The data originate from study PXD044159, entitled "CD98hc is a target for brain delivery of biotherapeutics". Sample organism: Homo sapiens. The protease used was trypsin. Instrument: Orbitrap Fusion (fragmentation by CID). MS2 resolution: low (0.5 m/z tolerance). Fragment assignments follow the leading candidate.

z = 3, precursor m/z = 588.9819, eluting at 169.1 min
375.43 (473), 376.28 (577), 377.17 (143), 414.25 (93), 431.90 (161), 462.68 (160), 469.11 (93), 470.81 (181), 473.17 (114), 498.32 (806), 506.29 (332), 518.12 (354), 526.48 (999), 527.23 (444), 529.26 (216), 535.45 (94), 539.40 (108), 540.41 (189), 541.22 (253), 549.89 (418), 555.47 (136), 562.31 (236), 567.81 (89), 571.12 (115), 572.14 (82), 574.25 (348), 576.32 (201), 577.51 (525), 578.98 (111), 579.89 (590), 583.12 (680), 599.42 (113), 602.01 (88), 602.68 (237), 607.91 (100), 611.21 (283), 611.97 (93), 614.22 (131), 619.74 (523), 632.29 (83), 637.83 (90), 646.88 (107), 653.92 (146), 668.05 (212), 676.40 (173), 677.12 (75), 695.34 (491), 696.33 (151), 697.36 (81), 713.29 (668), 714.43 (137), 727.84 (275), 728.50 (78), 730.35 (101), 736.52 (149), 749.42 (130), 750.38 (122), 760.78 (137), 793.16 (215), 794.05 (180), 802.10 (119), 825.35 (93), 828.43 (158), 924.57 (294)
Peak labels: y1 +K[+229.1629] at 376.28, y2 +W at 562.31, y6(2+) at 526.48, y7(2+) +V at 576.32, y8(2+) +S at 619.74, b3 +LNW at 414.25, b5 +LS at 614.22, b6 +V at 713.29, b7 +D at 828.43, b11(2+) at 695.34, y3 or y9(2+) at 676.40, precursor-H2O(3+) at 583.12, y1 iso1 at 377.17, b6 iso1 at 714.43
Suggested sequence: LNWLSVDFNNWK[+229.1629]
Posterior probability: 0.99
Next best: n/a
Modifications: a TMT 6/10/11-plex tag on K12
Error: +2.3 ppm
Bond coverage: 7 of 11
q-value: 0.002
Protein match: Prostaglandin E synthase 3 (PTGES3, Q15185)